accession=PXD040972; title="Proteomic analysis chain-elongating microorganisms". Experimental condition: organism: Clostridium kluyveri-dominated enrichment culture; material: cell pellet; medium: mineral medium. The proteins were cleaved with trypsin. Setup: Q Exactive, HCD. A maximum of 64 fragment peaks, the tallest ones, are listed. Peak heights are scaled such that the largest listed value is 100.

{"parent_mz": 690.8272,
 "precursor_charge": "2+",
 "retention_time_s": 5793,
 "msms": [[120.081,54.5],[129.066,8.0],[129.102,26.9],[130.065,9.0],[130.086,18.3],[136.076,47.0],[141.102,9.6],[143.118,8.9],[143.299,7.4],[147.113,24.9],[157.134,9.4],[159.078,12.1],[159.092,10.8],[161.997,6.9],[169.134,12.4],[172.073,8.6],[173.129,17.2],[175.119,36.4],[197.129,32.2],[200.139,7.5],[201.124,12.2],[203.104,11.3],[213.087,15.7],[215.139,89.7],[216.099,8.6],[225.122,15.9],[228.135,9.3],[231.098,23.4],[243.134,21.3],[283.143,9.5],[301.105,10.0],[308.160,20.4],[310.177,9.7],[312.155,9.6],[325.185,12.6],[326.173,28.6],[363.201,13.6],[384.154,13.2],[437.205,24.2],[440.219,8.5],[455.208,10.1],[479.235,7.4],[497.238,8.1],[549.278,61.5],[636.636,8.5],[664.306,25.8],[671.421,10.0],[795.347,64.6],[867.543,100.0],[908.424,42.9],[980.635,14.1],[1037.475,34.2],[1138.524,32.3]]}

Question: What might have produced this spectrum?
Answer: ELTEIMDWSTR (confidence 0.99)

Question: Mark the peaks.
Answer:
ion	m/z
y1	175.119
y3	363.201
y4	549.278
y5	664.306
y6	795.347
y7	908.424
y8	1037.475
y9	1138.524
b2	243.134
b2-H2O	225.122
b3-H2O	326.173
a2	215.139
internal TE-CO	203.104
internal TE-H2O	213.087
internal TE	231.098
imm. W	159.092